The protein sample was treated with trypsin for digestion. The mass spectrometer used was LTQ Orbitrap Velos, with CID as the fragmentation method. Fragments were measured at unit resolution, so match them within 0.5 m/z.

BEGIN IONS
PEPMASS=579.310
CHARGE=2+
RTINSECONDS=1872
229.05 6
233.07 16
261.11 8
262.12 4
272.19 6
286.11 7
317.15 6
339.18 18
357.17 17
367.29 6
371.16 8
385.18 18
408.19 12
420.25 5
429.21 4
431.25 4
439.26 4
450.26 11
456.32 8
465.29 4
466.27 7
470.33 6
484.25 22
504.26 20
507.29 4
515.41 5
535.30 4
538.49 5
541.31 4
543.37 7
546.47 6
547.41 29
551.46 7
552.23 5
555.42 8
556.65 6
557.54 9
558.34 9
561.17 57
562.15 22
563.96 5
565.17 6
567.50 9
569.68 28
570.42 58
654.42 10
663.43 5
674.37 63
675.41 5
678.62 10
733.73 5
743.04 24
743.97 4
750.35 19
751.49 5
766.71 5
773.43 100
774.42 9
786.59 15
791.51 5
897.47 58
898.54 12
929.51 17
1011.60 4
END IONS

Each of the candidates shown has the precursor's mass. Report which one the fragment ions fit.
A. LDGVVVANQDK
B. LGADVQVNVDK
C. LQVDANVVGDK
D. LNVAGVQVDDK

A fits best.

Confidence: very high
Annotation:
229.05 b2
262.12 y2
286.11 b3
357.17 a4
367.29 b4-H2O
385.18 b4
465.29 y9++
466.27 b5-H2O
484.25 b5
504.26 y4
570.42 parent-H2O++
654.42 b7
674.37 y6
675.41 y6 isotope
750.35 b8-H2O
773.43 y7
774.42 y7 isotope
929.51 y9
1011.60 b10